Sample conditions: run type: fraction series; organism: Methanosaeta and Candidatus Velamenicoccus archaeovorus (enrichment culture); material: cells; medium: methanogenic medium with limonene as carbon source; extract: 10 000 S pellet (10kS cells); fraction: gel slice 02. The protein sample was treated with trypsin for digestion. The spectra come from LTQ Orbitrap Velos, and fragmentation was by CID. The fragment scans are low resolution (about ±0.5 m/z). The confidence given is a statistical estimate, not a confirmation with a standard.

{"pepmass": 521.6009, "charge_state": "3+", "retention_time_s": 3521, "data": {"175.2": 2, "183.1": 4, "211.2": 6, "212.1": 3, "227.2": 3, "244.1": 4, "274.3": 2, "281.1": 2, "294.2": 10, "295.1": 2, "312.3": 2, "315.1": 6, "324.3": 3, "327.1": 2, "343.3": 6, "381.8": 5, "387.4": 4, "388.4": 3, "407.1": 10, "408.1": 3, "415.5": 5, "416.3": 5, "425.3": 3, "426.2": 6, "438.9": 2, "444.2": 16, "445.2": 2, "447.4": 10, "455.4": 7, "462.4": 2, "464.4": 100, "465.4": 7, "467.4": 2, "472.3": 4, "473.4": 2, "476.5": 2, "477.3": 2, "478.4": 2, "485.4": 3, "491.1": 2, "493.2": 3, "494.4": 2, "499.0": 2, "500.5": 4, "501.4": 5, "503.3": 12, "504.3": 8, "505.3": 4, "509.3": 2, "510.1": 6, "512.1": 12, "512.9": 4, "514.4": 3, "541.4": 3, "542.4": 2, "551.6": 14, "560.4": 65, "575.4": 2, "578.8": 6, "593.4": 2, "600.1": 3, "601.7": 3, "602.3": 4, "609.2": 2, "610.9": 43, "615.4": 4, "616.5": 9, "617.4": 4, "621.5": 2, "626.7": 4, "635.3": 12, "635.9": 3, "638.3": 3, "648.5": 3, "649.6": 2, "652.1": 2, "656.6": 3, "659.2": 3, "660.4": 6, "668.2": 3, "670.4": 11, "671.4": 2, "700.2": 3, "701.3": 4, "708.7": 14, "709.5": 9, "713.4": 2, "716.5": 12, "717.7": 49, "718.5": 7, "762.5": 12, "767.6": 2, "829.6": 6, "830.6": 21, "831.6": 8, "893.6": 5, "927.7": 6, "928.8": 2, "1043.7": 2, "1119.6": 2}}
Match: GADVTPEMNQLLFK [firm]
Modifications: none
Elemental formula: C69H111N17O22S
Calculated monoisotopic mass: 1561.7810 Da
Share of listed intensity explained: 42%
Measured neutral mass: 1561.781 Da
Assignments:
560.4: y9++
717.7: y12++
610.9: y10++
444.2: b5
551.6: y9-H2O++ or y9-NH3++
512.1: y8++
635.3: b12++
762.5: y6
670.4: b7
294.2: y2
407.1: y3
447.4: y7++
660.4: y11++
426.2: b5-H2O
343.3: b4
893.6: y7
244.1: b3
541.4: b6
648.5: y5
408.1: y3 isotope
445.2: b5 isotope
1119.6: y9
671.4: b7 isotope